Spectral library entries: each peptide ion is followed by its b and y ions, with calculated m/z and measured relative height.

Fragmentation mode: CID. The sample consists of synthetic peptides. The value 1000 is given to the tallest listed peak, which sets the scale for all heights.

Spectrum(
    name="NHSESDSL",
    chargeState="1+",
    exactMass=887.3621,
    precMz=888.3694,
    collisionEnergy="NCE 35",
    masses=np.array([252.109,334.161,339.141,421.193,468.184,550.235,555.216,637.268,670.243,757.275,774.326]),
    heights=np.array([52,9,77,22,246,2,127,208,1000,991,215]),
    label=["b(2)","y(3)","b(3)","y(4)","b(4)","y(5)","b(5)","y(6)","b(6)","b(7)","y(7)"]
)

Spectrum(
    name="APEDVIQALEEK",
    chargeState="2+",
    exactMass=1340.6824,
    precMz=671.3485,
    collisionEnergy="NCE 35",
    masses=np.array([276.155,298.140,359.193,405.198,413.167,415.735,465.269,512.235,518.282,522.782,589.319,625.319,635.830,717.378,753.378,824.415,830.462,929.530,937.499,1044.557,1066.542,1173.600,1195.584,1270.652]),
    heights=np.array([83,60,7,162,161,9,2,259,168,5,355,184,1000,443,130,81,884,235,178,317,112,239,52,9]),
    label=["y(2)","b(3)","y(6)++","y(3)","b(4)","y(7)++","y(8)++","b(5)","y(4)","y(9)++","y(5)","b(6)","y(11)++","y(6)","b(7)","b(8)","y(7)","y(8)","b(9)","y(9)","b(10)","y(10)","b(11)","y(11)"]
)

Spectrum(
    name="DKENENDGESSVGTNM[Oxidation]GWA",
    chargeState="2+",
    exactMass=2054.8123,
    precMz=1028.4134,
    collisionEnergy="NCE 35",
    masses=np.array([333.156,373.172,480.191,487.215,516.199,594.234,603.231,616.257,681.276,695.282,730.300,752.303,845.327,851.372,862.339,890.850,902.349,938.404,970.900,983.890,1031.391,1118.423,1154.478,1205.455,1211.500,1304.524,1326.527,1361.545,1440.570,1462.593,1569.612,1576.636,1683.655,1723.671,1780.693,1812.698]),
    heights=np.array([11,26,29,24,6,98,6,66,23,67,79,538,279,226,78,47,44,233,192,496,15,193,38,206,160,1000,74,94,77,125,29,77,29,34,19,24]),
    label=["y(3)","b(3)","y(4)","b(4)","b(9)++","y(5)","b(11)++","b(5)","b(13)++","y(6)","b(6)","y(7)","b(7)","y(8)","b(16)++","b(17)++","b(8)","y(9)","y(18)++","b(18)++","b(9)","b(10)","y(11)","b(11)","y(12)","b(12)","y(13)","b(13)","y(14)","b(14)","y(15)","b(15)","y(16)","b(16)","b(17)","y(17)"]
)

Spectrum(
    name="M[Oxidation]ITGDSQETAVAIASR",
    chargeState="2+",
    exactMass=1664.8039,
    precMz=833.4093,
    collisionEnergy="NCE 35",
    masses=np.array([261.127,262.151,333.188,362.174,419.196,446.272,459.256,517.309,523.285,534.223,616.378,621.255,624.315,652.826,687.415,703.350,749.313,759.892,788.462,878.356,917.505,979.404,1045.564,1050.441,1132.596,1149.509,1220.546,1247.623,1304.644,1333.630,1404.667,1405.692,1491.700,1518.776]),
    heights=np.array([80,75,536,102,18,334,5,1000,8,126,333,66,5,15,274,319,92,30,402,136,348,78,223,137,441,416,225,127,379,465,126,510,24,12]),
    label=["b(2)","y(2)","y(3)","b(3)","b(4)","y(4)","y(9)++","y(5)","y(10)++","b(5)","y(6)","b(6)","y(12)++","y(13)++","y(7)","y(14)++","b(7)","y(15)++","y(8)","b(8)","y(9)","b(9)","y(10)","b(10)","y(11)","b(11)","b(12)","y(12)","y(13)","b(13)","b(14)","y(14)","b(15)","y(15)"]
)

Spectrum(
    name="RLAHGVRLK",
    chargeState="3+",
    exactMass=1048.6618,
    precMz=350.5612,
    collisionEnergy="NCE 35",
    masses=np.array([147.113,171.118,239.648,260.197,268.159,270.192,286.698,317.693,341.230,355.227,390.746,395.743,416.298,447.288,452.285,478.288,515.366,535.310,572.388,634.378,709.447]),
    heights=np.array([46,2,973,34,243,329,246,64,1000,3,26,208,90,20,191,116,147,7,768,8,8]),
    label=["y(1)","b(3)++","b(4)++","y(2)","b(5)++","b(2)","y(5)++","b(6)++","b(3)","y(6)++","y(7)++","b(7)++","y(3)","y(8)++","b(8)++","b(4)","y(4)","b(5)","y(5)","b(6)","y(6)"]
)

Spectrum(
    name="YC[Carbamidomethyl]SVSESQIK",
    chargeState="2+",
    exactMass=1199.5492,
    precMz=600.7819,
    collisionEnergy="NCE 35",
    masses=np.array([260.197,324.101,346.185,388.255,395.719,411.133,439.235,475.287,510.202,519.250,604.330,691.362,726.276,790.430,813.308,877.463,941.367,1037.493,1054.451]),
    heights=np.array([43,332,2,29,1,73,1,123,78,121,1,554,17,158,14,1000,38,36,123]),
    label=["y(2)","b(2)","y(6)++","y(3)","y(7)++","b(3)","y(8)++","y(4)","b(4)","y(9)++","y(5)","y(6)","b(6)","y(7)","b(7)","y(8)","b(8)","y(9)","b(9)"]
)

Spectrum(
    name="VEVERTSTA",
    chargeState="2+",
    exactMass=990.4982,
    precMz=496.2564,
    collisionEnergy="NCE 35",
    masses=np.array([191.103,229.118,268.145,278.135,307.169,328.187,357.693,379.182,382.201,401.209,446.722,451.733,457.229,535.283,613.330,664.326,714.378,763.394,801.410,892.437,902.458]),
    heights=np.array([67,512,1,14,1,81,13,25,104,16,22,225,37,99,75,251,68,1000,148,51,18]),
    label=["y(2)","b(2)","y(5)++","y(3)","b(5)++","b(3)","b(6)++","y(4)","y(7)++","b(7)++","y(8)++","b(8)++","b(4)","y(5)","b(5)","y(6)","b(6)","y(7)","b(7)","y(8)","b(8)"]
)

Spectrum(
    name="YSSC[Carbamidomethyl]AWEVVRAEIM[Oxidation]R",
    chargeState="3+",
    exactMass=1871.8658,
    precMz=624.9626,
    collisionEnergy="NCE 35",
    masses=np.array([175.119,218.123,251.103,318.163,322.154,338.135,396.213,435.238,445.747,495.282,498.165,559.803,564.281,569.202,635.318,652.843,655.303,688.361,719.825,755.282,768.377,776.367,791.419,811.893,855.409,884.324,890.488,983.393,989.556,1082.461,1118.599,1309.599]),
    heights=np.array([1,1,68,1,3,4,30,14,32,31,12,62,12,17,14,309,6,235,6,9,187,1,2,1000,292,5,1,4,3,3,1,1]),
    label=["y(1)","y(3)++","b(2)","y(5)++","y(2)","b(3)","y(6)++","y(3)","y(7)++","y(8)++","b(4)","y(9)++","y(4)","b(5)","y(5)","y(10)++","b(11)++","y(11)++","b(12)++","b(6)","y(12)++","b(13)++","y(6)","y(13)++","y(14)++","b(7)","y(7)","b(8)","y(8)","b(9)","y(9)","b(11)"]
)

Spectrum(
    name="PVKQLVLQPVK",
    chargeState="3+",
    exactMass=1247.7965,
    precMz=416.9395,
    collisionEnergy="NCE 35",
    masses=np.array([147.113,197.128,227.145,236.150,246.181,283.687,292.692,333.221,342.226,343.234,389.763,398.768,453.282,453.792,462.797,471.293,502.319,526.845,551.853,566.366,576.379,584.377,665.434,683.445,778.519,796.529,906.577,924.588,1003.630]),
    heights=np.array([64,72,19,3,10,106,99,465,57,324,113,23,226,226,7,137,53,226,119,108,161,1000,92,141,22,18,18,16,1]),
    label=["y(1)","b(2)","b(4)++","y(4)++","y(2)","b(5)++","y(5)++","b(6)++","y(6)++","y(3)","b(7)++","y(7)++","b(4)","b(8)++","y(8)++","y(4)","b(9)++","y(9)++","b(10)++","b(5)","y(10)++","y(5)","b(6)","y(6)","b(7)","y(7)","b(8)","y(8)","b(9)"]
)